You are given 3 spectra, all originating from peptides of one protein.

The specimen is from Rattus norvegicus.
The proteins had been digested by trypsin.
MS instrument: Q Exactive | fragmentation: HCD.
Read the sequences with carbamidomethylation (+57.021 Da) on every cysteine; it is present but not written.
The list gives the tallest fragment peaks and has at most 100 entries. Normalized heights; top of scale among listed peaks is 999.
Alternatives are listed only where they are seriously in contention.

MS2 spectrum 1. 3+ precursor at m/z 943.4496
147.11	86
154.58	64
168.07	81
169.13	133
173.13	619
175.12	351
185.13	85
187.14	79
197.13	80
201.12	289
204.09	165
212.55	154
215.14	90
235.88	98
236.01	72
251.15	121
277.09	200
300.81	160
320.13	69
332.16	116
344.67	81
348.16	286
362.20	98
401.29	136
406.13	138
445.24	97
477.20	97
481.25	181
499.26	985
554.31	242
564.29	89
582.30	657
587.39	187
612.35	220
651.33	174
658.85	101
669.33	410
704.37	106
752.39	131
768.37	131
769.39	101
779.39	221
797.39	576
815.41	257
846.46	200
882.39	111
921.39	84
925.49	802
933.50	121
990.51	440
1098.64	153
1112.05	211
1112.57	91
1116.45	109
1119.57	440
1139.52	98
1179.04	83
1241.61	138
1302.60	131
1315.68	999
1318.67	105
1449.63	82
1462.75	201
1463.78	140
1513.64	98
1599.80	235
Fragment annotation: [(175.12, "y1"), (587.39, "y5"), (846.46, "y8"), (933.50, "y9"), (990.51, "y10"), (1119.57, "y11"), (1315.68, "y13"), (1462.75, "y14"), (1599.80, "y15"), (925.49, "y17²⁺"), (1112.05, "y21²⁺"), (201.12, "b2"), (348.16, "b3"), (477.20, "b4"), (1116.45, "b10"), (1513.64, "b13"), (1302.60, "b12-CH4SO"), (173.13, "a2"), (169.13, "int(PV-CO)"), (197.13, "int(PV)"), (251.15, "int(HI)"), (277.09, "int(M(+15.99)E)"), (406.13, "int(M(+15.99)EE)")]
Proposed peptide: SIM(+15.99)EECGGVHIHFPVEGSGSDTVVIR
Conf.: 99%

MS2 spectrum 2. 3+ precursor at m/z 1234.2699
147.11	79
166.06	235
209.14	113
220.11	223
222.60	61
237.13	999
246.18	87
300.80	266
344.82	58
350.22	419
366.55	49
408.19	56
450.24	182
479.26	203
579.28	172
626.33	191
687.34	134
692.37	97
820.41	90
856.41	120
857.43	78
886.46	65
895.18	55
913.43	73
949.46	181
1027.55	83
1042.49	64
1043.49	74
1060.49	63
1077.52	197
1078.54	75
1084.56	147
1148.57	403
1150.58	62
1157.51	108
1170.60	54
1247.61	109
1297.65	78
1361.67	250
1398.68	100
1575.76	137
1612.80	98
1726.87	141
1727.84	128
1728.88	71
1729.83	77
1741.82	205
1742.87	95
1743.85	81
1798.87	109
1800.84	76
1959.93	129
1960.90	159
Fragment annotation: [(147.11, "y1"), (246.18, "y2"), (450.24, "y4"), (579.28, "y5"), (692.37, "y6"), (820.41, "y7"), (949.46, "y8"), (1077.52, "y9"), (1148.57, "y10"), (1247.61, "y11"), (1361.67, "y12"), (1575.76, "y14"), (1959.93, "y18"), (237.13, "b2"), (350.22, "b3"), (479.26, "b4"), (626.33, "b5"), (856.41, "b7"), (913.43, "b8"), (1042.49, "b9"), (1157.51, "b10"), (1398.68, "b12"), (1612.80, "b14"), (1798.87, "b16"), (1060.49, "y9-NH3"), (1084.56, "y10-CH4SO"), (209.14, "a2"), (1043.49, "b9+i")]
Proposed peptide: VHIEFTEGEDKITLEGPTEDVNVAQEQIEGM(+15.99)VK
Conf.: 99%

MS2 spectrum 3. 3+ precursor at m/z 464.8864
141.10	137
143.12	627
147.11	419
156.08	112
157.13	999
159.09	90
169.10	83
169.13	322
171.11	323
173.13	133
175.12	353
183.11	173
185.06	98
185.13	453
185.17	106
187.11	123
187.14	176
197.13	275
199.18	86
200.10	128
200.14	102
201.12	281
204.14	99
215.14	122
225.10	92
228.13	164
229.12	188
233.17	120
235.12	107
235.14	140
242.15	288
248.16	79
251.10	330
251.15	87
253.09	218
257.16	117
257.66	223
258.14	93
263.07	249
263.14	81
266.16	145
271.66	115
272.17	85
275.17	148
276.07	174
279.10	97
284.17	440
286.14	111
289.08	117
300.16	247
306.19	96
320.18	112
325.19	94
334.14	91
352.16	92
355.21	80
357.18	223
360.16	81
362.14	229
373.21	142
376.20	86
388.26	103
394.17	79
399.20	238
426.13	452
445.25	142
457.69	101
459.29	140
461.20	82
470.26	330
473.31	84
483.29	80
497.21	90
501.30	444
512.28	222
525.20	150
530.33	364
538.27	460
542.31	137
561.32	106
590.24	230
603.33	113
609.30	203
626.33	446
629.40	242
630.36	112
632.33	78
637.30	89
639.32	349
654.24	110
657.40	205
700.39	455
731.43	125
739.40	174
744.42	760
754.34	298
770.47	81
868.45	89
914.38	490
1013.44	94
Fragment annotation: [(147.11, "y1"), (284.17, "y2"), (399.20, "y3"), (200.10, "y3²⁺"), (512.28, "y4"), (626.33, "y5"), (739.40, "y6"), (868.45, "y7"), (263.07, "b2"), (426.13, "b3"), (525.20, "b4"), (654.24, "b5"), (266.16, "y2-H2O"), (609.30, "y5-NH3"), (362.14, "b3-CH4SO"), (461.20, "b4-CH4SO"), (590.24, "b5-CH4SO"), (497.21, "a4")]
Proposed peptide: M(+15.99)DYVEINIDHK
Conf.: 99%
Probably co-isolated: ALDVAALQK [z=2] - b2 185.13, y2 275.17, b3 300.16, y4 459.29, b5 470.26, y5 530.33, y6 629.40, y7 744.42

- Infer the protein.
  Vigilin (Hdlbp, Q9Z1A6).

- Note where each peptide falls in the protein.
  VHIEFTEGEDKITLEGPTEDVNVAQEQIEGMVK (397-429), MDYVEINIDHK (435-445), SIMEECGGVHIHFPVEGSGSDTVVIR (678-703).

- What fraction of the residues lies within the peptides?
  6% (70 of 1268 residues).